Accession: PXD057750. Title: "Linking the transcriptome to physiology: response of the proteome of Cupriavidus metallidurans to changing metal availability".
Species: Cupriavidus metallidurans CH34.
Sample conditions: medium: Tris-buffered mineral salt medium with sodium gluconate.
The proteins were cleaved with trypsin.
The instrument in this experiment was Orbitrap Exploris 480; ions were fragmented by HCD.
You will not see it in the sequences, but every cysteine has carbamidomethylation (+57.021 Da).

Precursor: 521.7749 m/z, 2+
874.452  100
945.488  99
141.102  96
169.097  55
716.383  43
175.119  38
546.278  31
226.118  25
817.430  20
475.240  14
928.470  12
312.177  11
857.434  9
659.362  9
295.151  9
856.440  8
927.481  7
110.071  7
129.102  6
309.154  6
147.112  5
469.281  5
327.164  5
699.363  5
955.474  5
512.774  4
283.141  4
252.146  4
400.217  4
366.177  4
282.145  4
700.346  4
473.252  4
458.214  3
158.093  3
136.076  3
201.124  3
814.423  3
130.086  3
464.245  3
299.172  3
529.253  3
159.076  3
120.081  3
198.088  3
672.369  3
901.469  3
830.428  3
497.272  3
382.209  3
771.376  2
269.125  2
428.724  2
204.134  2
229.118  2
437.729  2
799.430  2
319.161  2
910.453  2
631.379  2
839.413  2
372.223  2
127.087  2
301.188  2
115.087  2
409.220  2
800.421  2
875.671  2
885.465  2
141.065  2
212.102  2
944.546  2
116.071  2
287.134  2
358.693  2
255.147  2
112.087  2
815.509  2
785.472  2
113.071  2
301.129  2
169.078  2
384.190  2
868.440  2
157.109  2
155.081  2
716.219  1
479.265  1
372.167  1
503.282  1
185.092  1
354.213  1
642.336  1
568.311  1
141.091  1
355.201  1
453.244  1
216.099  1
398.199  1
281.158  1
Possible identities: {"PAGTGLAYHR": "99%"}
PTMs: none; Elemental formula: C46H71N15O13; Calculated monoisotopic mass: 1041.5356 Da; Cleavages seen: 9 of 9; Protein's organism: Cupriavidus metallidurans; Observed mass: 1041.535 Da; Cleavage: one end was not made by the enzyme
Ions assigned: 110.071 -> imm. H; 112.087 -> imm. R-NH3; 136.076 -> imm. Y; 141.065 -> int. GT-H2O; 141.102 -> a(2)+; 157.109 -> y(1)-H2O+; 158.093 -> y(1)-NH3+; 159.076 -> int. GT; 169.097 -> b(2)+; 175.119 -> y(1)+; 198.088 -> int. GTG-H2O; 216.099 -> int. GTG; 226.118 -> b(3)+; 287.134 -> int. AGTG; 295.151 -> y(2)-NH3+; 299.172 -> a(4)+; 301.129 -> int. YH; 309.154 -> b(4)-H2O+; 312.177 -> y(2)+; 327.164 -> b(4)+; 358.693 -> y(6)++; 366.177 -> b(5)-H2O+; 372.167 -> int. AYH; 384.190 -> b(5)+; 400.217 -> y(7)-H2O++; 409.220 -> y(7)++; 428.724 -> y(8)-H2O++; 437.729 -> y(8)++; 458.214 -> y(3)-NH3+; 464.245 -> y(9)-H2O++; 473.252 -> y(9)++; 475.240 -> y(3)+; 479.265 -> b(6)-H2O+; 497.272 -> b(6)+; 512.774 -> precursor-H2O++; 529.253 -> y(4)-NH3+; 546.278 -> y(4)+; 568.311 -> b(7)+; 642.336 -> y(5)-NH3+; 659.362 -> y(5)+; 699.363 -> y(6)-NH3+; 716.383 -> y(6)+; 817.430 -> y(7)+; 856.440 -> y(8)-H2O+; 874.452 -> y(8)+; 927.481 -> y(9)-H2O+; 928.470 -> y(9)-NH3+; 945.488 -> y(9)+